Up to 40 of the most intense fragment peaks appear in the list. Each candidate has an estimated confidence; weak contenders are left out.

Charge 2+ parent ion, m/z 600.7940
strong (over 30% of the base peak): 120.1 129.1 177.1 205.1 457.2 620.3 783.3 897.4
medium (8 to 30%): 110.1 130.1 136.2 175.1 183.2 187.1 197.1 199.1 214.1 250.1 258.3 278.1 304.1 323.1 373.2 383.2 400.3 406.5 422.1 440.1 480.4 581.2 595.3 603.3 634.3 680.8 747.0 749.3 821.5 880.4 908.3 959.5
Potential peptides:
1. GFVNYYGPQR (confidence 99%)
Mods: none; Chemical formula: C56H77N15O15; Theoretical neutral mass: 1199.5724 Da; Intensity explained: 61%; Backbone bonds with an ion: 6 of 9
Fragment assignments: [(120.1, "Imm-F"), (136.2, "Imm-Y"), (175.1, "y1"), (177.1, "a2"), (187.1, "b2-H2O"), (205.1, "b2"), (304.1, "b3"), (400.3, "y3 or b4-H2O"), (457.2, "y4"), (581.2, "b5"), (603.3, "y5-NH3"), (620.3, "y5"), (783.3, "y6"), (880.4, "b8-H2O or y7-NH3"), (897.4, "y7")]

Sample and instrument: Peptides were generated by digestion with trypsin. Mass spectrometer: Orbitrap Fusion Lumos. Expect fragment mass errors of up to 0.5 m/z.